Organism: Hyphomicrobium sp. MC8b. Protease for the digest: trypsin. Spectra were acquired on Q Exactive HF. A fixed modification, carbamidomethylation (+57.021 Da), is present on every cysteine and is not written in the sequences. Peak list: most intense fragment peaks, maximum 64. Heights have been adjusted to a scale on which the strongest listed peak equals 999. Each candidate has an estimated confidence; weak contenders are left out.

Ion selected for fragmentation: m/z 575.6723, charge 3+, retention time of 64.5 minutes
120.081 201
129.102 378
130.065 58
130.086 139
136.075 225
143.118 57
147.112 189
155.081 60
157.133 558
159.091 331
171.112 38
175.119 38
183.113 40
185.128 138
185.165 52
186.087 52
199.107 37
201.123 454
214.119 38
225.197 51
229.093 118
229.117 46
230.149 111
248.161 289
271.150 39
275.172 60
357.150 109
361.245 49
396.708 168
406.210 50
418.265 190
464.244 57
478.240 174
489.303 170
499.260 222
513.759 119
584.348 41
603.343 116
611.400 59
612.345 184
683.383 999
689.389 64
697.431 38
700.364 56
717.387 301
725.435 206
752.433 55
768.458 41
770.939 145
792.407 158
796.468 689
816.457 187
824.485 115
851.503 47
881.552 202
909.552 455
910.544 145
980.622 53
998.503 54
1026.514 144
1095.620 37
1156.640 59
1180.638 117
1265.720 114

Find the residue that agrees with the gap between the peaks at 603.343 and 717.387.
Here the gap is 114.044, a match for asparagine (N) with its residue mass of 114.043.

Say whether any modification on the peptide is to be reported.
No, none to report.

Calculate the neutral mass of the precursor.
It comes to 1723.995 Da, via (m/z − 1.00728) × 3.

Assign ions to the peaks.
129.10 [y1-H2O+]; 130.09 [y1-NH3+]; 143.12 [int. LG-CO]; 147.11 [y1+]; 157.13 [a2+]; 171.11 [int. LG]; 185.13 [b2+]; 186.09 [int. NA]; 201.12 [y4-NH3++]; 214.12 [int. VN]; 229.09 [int. NN]; 229.12 [int. LD]; 230.15 [y2-H2O+]; 248.16 [y2+]; 271.15 [int. GGR]; 357.15 [int. NNAG]; 361.25 [y3+]; 418.27 [y4+]; 489.30 [y5+]; 603.34 [y6+]; 683.38 [b7+]; 700.36 [y7-NH3+]; 717.39 [y7+]; 770.94 [y15++]; 796.47 [b8+]; 816.46 [y8+]; 881.55 [a9+]; 909.55 [b9+]

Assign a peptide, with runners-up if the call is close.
{"ALGGRLDILVNNAGLTK": "high, 99%"}

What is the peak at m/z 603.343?
The peak at m/z 603.343 is the ion y6+, which here means the last 6 residues (NAGLTK), charge 1+.

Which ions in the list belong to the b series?
b2, b7, b8 and b9.